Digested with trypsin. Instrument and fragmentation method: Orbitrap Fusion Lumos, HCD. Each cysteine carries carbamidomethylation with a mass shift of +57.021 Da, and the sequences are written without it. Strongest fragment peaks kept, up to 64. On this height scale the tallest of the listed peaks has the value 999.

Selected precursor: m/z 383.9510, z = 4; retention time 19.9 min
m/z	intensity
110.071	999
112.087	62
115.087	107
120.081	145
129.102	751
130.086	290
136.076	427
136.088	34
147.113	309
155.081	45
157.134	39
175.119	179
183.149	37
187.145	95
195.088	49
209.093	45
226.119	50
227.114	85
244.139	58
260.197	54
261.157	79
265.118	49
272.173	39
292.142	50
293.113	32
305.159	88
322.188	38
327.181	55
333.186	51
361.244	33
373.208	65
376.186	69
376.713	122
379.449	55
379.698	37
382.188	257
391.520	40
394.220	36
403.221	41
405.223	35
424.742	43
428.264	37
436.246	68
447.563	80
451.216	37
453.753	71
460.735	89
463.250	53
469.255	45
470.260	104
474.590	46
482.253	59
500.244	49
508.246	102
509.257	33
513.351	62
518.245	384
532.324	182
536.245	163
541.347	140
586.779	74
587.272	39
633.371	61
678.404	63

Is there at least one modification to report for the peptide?
No, there is none to report.

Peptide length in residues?
12 residues in total.

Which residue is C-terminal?
Lysine, K.

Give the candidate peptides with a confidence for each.
SRYEIRDDHTLK (high)

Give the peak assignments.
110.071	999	immonium H
112.087	62	immonium R-NH3
115.087	107	none
120.081	145	none
129.102	751	y1-H2O
130.086	290	y1-NH3
136.076	427	immonium Y
136.088	34	none
147.113	309	y1
155.081	45	none
157.134	39	none
175.119	179	none
183.149	37	none
187.145	95	none
195.088	49	none
209.093	45	none
226.119	50	none
227.114	85	b2-NH3
244.139	58	b2
260.197	54	y2
261.157	79	none
265.118	49	int(YE-CO)
272.173	39	none
292.142	50	none
293.113	32	int(YE)
305.159	88	none
322.188	38	none
327.181	55	none
333.186	51	y8^3
361.244	33	y3
373.208	65	none
376.186	69	none
376.713	122	none
379.449	55	parent-H2O^4
379.698	37	parent-NH3^4
382.188	257	none
391.520	40	b9^3
394.220	36	b6-H2O^2
403.221	41	b6^2
405.223	35	none
424.742	43	none
428.264	37	none
436.246	68	none
447.563	80	none
451.216	37	none
453.753	71	none
460.735	89	b7^2
463.250	53	none
469.255	45	none
470.260	104	none
474.590	46	none
482.253	59	none
500.244	49	int(IRDD)
508.246	102	none
509.257	33	none
513.351	62	none
518.245	384	b8^2
532.324	182	none
536.245	163	b4
541.347	140	none
586.779	74	b9^2
587.272	39	none
633.371	61	none
678.404	63	none

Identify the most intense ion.
m/z 110.071 is assigned as immonium H, that is, the immonium ion of histidine.

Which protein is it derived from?
Roundabout homolog 1 (ROBO1, Q9Y6N7), residues 305 to 316.

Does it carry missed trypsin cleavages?
2, namely after R2 and R6.

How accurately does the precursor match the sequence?
The calculated m/z is 383.9509, so the error is +0.4 ppm.